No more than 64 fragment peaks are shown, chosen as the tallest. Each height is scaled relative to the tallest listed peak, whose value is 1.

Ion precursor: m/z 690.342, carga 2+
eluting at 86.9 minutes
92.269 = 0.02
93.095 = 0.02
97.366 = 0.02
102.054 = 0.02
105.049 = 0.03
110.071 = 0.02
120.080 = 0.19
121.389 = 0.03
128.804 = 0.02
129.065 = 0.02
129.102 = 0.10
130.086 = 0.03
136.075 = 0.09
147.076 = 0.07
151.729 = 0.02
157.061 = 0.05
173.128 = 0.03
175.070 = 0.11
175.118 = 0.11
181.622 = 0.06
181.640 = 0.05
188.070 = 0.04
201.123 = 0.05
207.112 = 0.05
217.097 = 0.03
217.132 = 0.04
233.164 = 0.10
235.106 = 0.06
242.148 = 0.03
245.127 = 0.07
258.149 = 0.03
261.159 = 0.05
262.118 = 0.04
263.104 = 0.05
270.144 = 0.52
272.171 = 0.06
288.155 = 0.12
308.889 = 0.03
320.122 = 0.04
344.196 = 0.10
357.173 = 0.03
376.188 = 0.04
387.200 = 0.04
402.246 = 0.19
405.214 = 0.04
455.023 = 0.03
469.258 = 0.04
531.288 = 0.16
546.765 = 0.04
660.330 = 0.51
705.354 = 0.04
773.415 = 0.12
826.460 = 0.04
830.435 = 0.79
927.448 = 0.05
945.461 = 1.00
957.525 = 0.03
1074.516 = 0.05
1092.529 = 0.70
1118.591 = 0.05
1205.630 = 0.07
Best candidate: SSLFDGIEEGGIR
Confidence: 99%
Alternatives: none close
Modified residues: none | Calculated monoisotopic mass: 1378.6729 Da | Matched intensity: 79% | Backbone bonds with an ion: 9 of 12 | Measured neutral mass: 1378.669 Da | Order not fixed by the main ion series: G10-I12
Annotated peaks: 102.054 [imm(E)] | 120.080 [imm(F)] | 147.076 [a2] | 157.061 [b2-H2O] | 173.128 [int SL-CO] | 175.070 [b2] | 175.118 [y1] | 201.123 [int SL] | 233.164 [int LF-CO] | 235.106 [int FD-CO] | 261.159 [int LF] | 263.104 [int FD] | 270.144 [b3-H2O] | 288.155 [b3] | 320.122 [int FDG] | 376.188 [int LFD] | 402.246 [y4] | 531.288 [y5] | 546.765 [y10^2+] | 660.330 [y6] | 773.415 [y7] | 830.435 [y8] | 927.448 [y9-H2O] | 945.461 [y9] | 1074.516 [y10-H2O] | 1092.529 [y10]

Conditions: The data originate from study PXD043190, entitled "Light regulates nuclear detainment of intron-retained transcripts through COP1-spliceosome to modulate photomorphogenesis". Organism(s): Arabidopsis thaliana. Sample details: genotype: DCS2 overexpression (YFP tag); treatment: immunoprecipitation bait DCS2 (YFP tag). The protein sample was treated with trypsin for digestion. Instrument: Orbitrap Fusion; fragmentation: HCD.